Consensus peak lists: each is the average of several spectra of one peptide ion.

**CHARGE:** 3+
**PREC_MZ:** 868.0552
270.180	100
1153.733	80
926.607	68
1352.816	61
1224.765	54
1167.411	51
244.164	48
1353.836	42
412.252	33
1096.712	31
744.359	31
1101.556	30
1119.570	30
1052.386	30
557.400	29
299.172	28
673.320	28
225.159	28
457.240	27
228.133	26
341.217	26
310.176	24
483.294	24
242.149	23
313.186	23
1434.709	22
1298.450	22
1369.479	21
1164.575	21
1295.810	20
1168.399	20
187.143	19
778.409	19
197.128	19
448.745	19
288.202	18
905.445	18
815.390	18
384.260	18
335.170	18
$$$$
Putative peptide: AAGYELGKDITLAM[Oxidation]DC[Cysteinyl]AASEFYK (0.90)
Mods: oxidation on M14 and cysteinylation on C16 | Chemical formula: C112H172N26O39S3 | Explained intensity: 16% | Protein: Enolase (eno, P0A6P9) | Organism: Escherichia coli
Identified fragments:
* 310.176 = y2
* 457.240 = y3
* 673.320 = y5
* 744.359 = y6
* 815.390 = y7
* 905.445 = b9
* 1101.556 = b11-H2O
* 1119.570 = b11

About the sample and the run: The sample originates from Escherichia coli. Fragmented using HCD.